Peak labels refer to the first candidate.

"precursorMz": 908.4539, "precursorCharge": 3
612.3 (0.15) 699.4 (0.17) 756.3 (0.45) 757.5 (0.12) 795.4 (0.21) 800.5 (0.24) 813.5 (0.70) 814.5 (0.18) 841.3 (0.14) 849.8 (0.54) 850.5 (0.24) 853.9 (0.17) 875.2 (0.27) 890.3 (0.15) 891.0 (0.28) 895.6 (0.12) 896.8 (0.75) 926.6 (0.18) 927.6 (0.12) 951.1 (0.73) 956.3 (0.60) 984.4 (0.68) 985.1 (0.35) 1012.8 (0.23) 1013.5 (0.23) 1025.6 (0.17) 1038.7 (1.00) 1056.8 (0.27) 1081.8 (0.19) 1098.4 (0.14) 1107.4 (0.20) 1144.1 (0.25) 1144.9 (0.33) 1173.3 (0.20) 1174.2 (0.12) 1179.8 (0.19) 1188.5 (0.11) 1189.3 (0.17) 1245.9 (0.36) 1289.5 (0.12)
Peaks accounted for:
| m/z | ion |
|---|---|
| 612.3 | y5 |
| 699.4 | y6 +S |
| 756.3 | y7 +G |
| 813.5 | y8 +G |
| 926.6 | y9 +L |
| 1025.6 | y10 +V |
| 800.5 | b15++ |
| 849.8 | b16++ +V |
| 956.3 | b18++ +VL |
| 984.4 | b19++ +G |
| 1056.8 | b21++ +GS |
| 1107.4 | b22++ +T |
| 1188.5 | b23++ +Y |
| 1245.9 | b24++ +N |
| 1289.5 | b25++ +S |
| 795.4 | y8-H2O |
| 1179.8 | b23-H2O++ |
| 757.5 | y7 isotope |
| 814.5 | y8 isotope |
| 927.6 | y9 isotope |
Top hit: NVFQAKPDDVLDADAVVLGGSTYNSK - 0.90
Calculated monoisotopic mass: 2722.3450 Da
Matched intensity: 49%
Cleavages seen: 11 of 25
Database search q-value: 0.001
Neutral mass: 2722.340 Da

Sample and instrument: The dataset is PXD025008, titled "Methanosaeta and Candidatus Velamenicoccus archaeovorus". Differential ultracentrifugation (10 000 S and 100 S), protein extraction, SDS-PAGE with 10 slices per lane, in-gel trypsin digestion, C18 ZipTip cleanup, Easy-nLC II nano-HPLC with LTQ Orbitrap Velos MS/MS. Sample details: run type: fraction series; organism: Methanosaeta and Candidatus Velamenicoccus archaeovorus (enrichment culture); material: cells; medium: methanogenic medium with limonene as carbon source; fraction: gel slice 10. Digest: trypsin. Peptides were fragmented with CID and the spectra were recorded on LTQ Orbitrap Velos. Fragment tolerance: 0.5 m/z.